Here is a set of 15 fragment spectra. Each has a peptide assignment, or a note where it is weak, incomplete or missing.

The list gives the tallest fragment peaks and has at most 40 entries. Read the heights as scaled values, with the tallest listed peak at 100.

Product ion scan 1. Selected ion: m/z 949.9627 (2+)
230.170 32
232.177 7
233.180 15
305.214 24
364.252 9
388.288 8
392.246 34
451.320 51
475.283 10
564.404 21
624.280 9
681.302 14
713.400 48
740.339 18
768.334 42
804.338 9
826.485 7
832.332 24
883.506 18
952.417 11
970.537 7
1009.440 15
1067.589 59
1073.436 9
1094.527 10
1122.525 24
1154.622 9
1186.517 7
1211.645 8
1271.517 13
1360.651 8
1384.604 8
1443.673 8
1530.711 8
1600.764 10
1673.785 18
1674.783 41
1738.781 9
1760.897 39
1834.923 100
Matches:
#1 [+304.2071]-SM[+15.9949]C[+45.9877]GSPSGIC[+45.9877]LK[+304.2071] - probable, 90%
Marked peaks:
305.214,tag ion
364.252,a1
392.246,b1
451.320,y1
475.283,b2-CH4SO
564.404,y2
624.280,b3-CH4SO
681.302,b4-CH4SO
713.400,y3
768.334,b5-CH4SO
804.338,a5
826.485,y4
832.332,b5
883.506,y5
952.417,b7-CH4SO
970.537,y6
1009.440,b8-CH4SO
1067.589,y7
1073.436,b8
1122.525,b9-CH4SO
1154.622,y8
1186.517,b9
1211.645,y9
1271.517,b10-CH4SO
1360.651,y10
1384.604,b11-CH4SO
1443.673,y11-CH4SO

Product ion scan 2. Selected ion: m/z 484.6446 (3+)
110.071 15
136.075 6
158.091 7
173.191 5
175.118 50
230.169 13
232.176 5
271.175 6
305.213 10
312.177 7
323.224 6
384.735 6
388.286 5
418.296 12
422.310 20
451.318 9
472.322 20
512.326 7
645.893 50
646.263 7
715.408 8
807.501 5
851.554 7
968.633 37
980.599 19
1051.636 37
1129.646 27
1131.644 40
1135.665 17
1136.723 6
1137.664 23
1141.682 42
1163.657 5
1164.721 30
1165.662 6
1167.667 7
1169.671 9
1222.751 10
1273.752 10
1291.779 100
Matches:
#1 (tmtpro)-K(tmtpro)NEALIR - uncertain, 55%
#2 (tmtpro)-K(tmtpro)ENALLR - uncertain, 45%
Marked peaks (best match):
158.091,y1-NH3
175.118,y1
271.175,y2-NH3
305.213,tag ion
472.322,y4
715.408,y6
851.554,b2
980.599,b3
1051.636,b4
1136.723,a5
1164.721,b5

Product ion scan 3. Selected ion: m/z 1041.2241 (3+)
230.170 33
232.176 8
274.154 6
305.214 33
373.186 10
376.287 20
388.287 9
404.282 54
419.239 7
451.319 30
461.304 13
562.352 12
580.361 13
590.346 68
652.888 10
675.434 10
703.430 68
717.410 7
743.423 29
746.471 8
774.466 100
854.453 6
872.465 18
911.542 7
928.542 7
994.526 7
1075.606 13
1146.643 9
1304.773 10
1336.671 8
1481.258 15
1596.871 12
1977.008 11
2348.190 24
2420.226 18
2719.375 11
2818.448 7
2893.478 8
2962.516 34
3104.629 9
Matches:
#1 (tmtpro)-VGEIAPGFAYSEYEK(tmtpro)EYEK(tmtpro) - secure, 99%
Marked peaks:
305.214,tag ion
373.186,internal APGF
376.287,a1
404.282,b1
451.319,y1
461.304,b2
562.352,a3
580.361,y2
590.346,b3
652.888,y5^2
675.434,a4
703.430,b4
717.410,y6^2
743.423,y3
746.471,a5
774.466,b5
854.453,y4-H2O
872.465,y4
928.542,b7
1075.606,b8
1146.643,b9
1304.773,y5
1596.871,y7
2348.190,y14

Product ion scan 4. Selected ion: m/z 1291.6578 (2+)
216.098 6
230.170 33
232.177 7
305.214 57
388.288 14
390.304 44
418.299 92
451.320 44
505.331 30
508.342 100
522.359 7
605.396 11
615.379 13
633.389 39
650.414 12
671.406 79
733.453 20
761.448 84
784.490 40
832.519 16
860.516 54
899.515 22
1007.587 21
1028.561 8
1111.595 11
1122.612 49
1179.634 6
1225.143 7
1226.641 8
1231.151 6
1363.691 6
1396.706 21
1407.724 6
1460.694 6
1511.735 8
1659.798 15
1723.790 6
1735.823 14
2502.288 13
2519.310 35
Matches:
#1 (tmtpro)-ISQQVFDGNNM(ox)EDIYGK(tmtpro) - secure, 99%
Marked peaks:
216.098,internal SQ
305.214,tag ion
390.304,a1
418.299,b1
451.320,y1
505.331,b2
508.342,y2
605.396,a3
615.379,b3-H2O
633.389,b3
671.406,y3
733.453,a4
761.448,b4
784.490,y4
832.519,a5
860.516,b5
899.515,y5
1007.587,b6
1028.561,y6
1111.595,y7-CH4SO
1122.612,b7
1179.634,b8
1396.706,y10-CH4SO
1407.724,b10
1460.694,y10
1511.735,y11-CH4SO

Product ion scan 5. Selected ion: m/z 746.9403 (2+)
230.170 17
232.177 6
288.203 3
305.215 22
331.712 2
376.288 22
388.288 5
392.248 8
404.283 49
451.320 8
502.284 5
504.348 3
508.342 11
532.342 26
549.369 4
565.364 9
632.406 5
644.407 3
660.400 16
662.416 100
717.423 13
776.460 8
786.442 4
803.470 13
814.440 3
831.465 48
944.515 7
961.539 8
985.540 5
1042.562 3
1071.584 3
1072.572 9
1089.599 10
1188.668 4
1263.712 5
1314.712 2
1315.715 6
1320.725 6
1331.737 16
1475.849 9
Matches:
#1 (tmtpro)-VQQGNPGGK(tmtpro) - secure, 99%
Marked peaks:
305.215,tag ion
331.712,y4^2
376.288,a1
404.283,b1
451.320,y1
504.348,a2
508.342,y2
532.342,b2
565.364,y3
632.406,a3
644.407,y4-H2O
660.400,b3
662.416,y4
717.423,b4
776.460,y5
803.470,a5
814.440,b5-NH3
831.465,b5
944.515,y7-NH3
961.539,y7
985.540,b7
1042.562,b8
1072.572,y8-NH3
1089.599,y8

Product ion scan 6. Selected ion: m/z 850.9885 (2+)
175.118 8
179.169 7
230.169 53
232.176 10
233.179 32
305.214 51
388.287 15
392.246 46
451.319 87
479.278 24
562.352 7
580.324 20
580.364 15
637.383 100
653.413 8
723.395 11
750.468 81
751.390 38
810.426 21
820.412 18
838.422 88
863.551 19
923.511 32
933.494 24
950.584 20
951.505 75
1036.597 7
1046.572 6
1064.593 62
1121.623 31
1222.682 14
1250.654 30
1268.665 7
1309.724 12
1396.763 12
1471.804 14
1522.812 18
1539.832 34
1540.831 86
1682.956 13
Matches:
#1 (tmtpro)-SSTGNSILGEK(tmtpro) - secure, 99%
Marked peaks:
305.214,tag ion
392.246,b1
451.319,y1
479.278,b2
562.352,y2-H2O
580.324,b3
580.364,y2
637.383,y3
723.395,a5
750.468,y4
751.390,b5
810.426,a6
820.412,b6-H2O
838.422,b6
863.551,y5
923.511,a7
933.494,b7-H2O
950.584,y6
951.505,b7
1036.597,a8
1046.572,b8-H2O
1064.593,b8
1250.654,b10
1309.724,y10

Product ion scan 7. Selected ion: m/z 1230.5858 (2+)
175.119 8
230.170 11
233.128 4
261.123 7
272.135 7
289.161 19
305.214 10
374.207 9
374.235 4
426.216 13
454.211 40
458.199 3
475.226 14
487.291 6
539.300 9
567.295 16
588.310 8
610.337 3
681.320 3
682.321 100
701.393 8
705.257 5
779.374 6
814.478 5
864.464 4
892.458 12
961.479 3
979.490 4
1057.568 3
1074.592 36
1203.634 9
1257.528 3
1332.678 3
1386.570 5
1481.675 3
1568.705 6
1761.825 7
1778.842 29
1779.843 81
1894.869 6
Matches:
#1 [+304.2071]-C[+45.9877]IDPISC[+45.9877]EEPYLLIGENR - probable, 90%
Marked peaks:
175.119,y1
233.128,internal PY-CO
261.123,internal PY
272.135,y2-NH3
289.161,y2
305.214,tag ion
374.207,internal PYL
426.216,a1
454.211,b1
458.199,y4-NH3
475.226,y4
487.291,internal PYLL
539.300,a2
567.295,b2
588.310,y5
682.321,b3
701.393,y6
705.257,internal PISC[+45.9877]EE
779.374,b4
814.478,y7
864.464,a5
892.458,b5
961.479,b6-H2O
979.490,b6
1057.568,y9-NH3
1074.592,y9
1203.634,y10
1257.528,b8
1332.678,y11
1386.570,b9
1481.675,y12
1568.705,y13
1761.825,y15-NH3
1778.842,y15

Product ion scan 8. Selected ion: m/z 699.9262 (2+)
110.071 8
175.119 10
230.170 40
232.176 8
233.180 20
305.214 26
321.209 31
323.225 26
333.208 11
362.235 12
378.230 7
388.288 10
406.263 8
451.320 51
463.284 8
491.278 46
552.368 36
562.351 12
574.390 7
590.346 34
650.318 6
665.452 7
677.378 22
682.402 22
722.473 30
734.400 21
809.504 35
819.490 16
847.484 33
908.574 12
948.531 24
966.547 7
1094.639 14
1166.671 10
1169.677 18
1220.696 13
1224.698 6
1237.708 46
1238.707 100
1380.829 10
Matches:
#1 (tmtpro)-GEVSGLTK(tmtpro) - secure, 99%
Marked peaks:
305.214,tag ion
362.235,b1
451.320,y1
463.284,a2
491.278,b2
552.368,y2
562.351,a3
590.346,b3
665.452,y3
677.378,b4
722.473,y4
734.400,b5
809.504,y5
819.490,a6
847.484,b6
908.574,y6
948.531,b7

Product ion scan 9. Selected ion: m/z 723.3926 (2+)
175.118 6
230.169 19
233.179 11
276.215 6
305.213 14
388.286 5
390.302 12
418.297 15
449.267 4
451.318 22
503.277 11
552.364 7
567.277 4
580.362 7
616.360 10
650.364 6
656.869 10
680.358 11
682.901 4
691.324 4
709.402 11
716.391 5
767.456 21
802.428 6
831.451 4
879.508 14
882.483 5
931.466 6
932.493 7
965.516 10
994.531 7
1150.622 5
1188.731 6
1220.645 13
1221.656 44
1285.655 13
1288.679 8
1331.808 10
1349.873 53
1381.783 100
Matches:
#1 (tmtpro)-M(ox)DGIEEK(tmtpro) - probable, 90%
Marked peaks:
305.213,tag ion
451.318,y1
503.277,b2-CH4SO
567.277,b2
580.362,y2
709.402,y3
802.428,b5-CH4SO
879.508,y5
931.466,b6-CH4SO
994.531,y6

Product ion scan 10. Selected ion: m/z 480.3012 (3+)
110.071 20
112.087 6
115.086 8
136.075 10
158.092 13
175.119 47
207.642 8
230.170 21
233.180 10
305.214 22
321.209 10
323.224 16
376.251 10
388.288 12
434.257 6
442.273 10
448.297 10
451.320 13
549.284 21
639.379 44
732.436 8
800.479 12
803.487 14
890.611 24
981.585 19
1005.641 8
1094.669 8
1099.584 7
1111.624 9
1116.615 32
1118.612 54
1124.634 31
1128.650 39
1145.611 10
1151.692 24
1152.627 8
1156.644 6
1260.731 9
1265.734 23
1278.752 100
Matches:
#1 (tmtpro)-EDK(tmtpro)LGIR - secure, 99%
Marked peaks:
112.087,imm(R-NH3)
158.092,y1-NH3
175.119,y1
305.214,tag ion
434.257,b1
549.284,b2
890.611,y5
981.585,b3
1005.641,y6
1094.669,b4
1151.692,b5

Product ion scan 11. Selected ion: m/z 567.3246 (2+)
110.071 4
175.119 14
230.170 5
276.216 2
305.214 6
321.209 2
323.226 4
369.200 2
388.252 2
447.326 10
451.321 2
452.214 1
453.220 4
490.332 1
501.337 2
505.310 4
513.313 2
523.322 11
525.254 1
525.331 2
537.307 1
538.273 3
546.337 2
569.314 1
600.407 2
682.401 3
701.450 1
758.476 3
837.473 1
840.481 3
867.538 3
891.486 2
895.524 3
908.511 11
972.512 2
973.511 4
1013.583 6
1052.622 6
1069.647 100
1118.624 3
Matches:
#1 (tmtpro)-M(ox)IVTGHR - probable, 90%
Marked peaks:
110.071,imm(H)
175.119,y1
305.214,tag ion
369.200,y3
453.220,y4-NH3
501.337,b2-CH4SO
569.314,y5
600.407,b3-CH4SO
682.401,y6
701.450,b4-CH4SO
758.476,b5-CH4SO

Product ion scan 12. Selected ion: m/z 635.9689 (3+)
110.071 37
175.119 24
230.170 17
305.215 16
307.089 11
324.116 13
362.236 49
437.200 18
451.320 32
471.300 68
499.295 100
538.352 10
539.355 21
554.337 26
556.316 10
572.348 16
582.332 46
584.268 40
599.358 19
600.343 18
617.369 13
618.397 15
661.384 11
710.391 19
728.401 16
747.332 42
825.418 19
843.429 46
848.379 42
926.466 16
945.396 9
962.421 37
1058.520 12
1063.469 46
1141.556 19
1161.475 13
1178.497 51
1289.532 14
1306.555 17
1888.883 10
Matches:
#1 [+304.2071]-GHTQDTNTYFLC[+45.9877]R - probable, 90%
Marked peaks:
110.071,imm(H)
175.119,y1
305.215,tag ion
307.089,y2-NH3
324.116,y2
362.236,b1
437.200,y3
471.300,a2
499.295,b2
572.348,a3
582.332,b3-H2O
584.268,y4
600.343,b3
710.391,b4-H2O
728.401,b4
747.332,y5
825.418,b5-H2O
843.429,b5
848.379,y6
926.466,b6-H2O
945.396,y7-NH3
962.421,y7
1058.520,b7
1063.469,y8
1141.556,b8-H2O
1161.475,y9-NH3
1178.497,y9
1289.532,y10-NH3
1306.555,y10

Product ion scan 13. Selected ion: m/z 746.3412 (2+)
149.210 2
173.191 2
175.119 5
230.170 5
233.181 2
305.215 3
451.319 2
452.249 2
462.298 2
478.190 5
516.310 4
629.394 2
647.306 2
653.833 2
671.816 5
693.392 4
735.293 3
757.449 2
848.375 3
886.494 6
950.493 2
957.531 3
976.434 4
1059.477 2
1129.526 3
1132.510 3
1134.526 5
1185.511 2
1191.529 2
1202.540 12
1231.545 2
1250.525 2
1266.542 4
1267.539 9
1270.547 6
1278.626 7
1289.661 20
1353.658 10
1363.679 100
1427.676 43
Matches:
#1 [+304.2071]-M[+15.9949]QLQEAC[+45.9877]M[+15.9949]R - probable, 90%
Marked peaks:
175.119,y1
305.215,tag ion
452.249,b1
478.190,y4-CH4SO
516.310,b2-CH4SO
629.394,b3-CH4SO
693.392,b3
735.293,y6-CH4SO
757.449,b4-CH4SO
848.375,y7-CH4SO
886.494,b5-CH4SO
950.493,b5
957.531,b6-CH4SO
976.434,y8-CH4SO

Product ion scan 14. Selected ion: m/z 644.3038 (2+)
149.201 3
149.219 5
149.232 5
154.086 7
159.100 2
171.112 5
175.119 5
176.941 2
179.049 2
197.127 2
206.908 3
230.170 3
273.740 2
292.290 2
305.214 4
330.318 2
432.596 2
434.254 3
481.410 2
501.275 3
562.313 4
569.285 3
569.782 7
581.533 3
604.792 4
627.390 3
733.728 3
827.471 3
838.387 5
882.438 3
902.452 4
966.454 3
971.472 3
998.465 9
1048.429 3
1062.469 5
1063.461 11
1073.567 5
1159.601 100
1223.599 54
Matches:
#1 (tmtpro)-EQM(ox)EQM(ox)R - probable, 90%
Marked peaks:
175.119,y1
305.214,tag ion
434.254,b1
562.313,b2
838.387,b4
902.452,b5-CH4SO
966.454,b5

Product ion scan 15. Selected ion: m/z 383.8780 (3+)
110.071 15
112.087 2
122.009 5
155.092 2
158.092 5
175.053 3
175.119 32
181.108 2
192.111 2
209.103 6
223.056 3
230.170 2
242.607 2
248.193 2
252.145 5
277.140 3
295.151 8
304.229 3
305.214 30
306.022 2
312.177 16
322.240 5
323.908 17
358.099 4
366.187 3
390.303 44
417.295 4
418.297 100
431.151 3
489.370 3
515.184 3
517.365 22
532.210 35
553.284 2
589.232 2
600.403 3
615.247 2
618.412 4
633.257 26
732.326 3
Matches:
#1 [+304.2071]-IVTC[+45.9877]AHR - probable, 90%
Marked peaks:
110.071,imm(H)
112.087,imm(R-NH3)
158.092,y1-NH3
175.119,y1
181.108,internal AH-CO
192.111,y3^2
209.103,internal AH
295.151,y2-NH3
305.214,tag ion
312.177,y2
358.099,internal C[+45.9877]AH
366.187,y3-NH3
390.303,a1
418.297,b1
489.370,a2
515.184,y4-NH3
517.365,b2
532.210,y4
600.403,b3-H2O
615.247,y5-H2O
618.412,b3
633.257,y5
732.326,y6

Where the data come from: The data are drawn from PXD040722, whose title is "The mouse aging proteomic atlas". Organism of origin: Mus musculus. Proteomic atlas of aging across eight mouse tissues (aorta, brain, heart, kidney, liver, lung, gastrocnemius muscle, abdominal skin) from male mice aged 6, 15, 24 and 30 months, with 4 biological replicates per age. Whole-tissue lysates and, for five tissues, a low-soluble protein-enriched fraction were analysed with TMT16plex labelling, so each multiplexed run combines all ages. Protein digestion was performed with trypsin. Spectrometer: Orbitrap Fusion Lumos.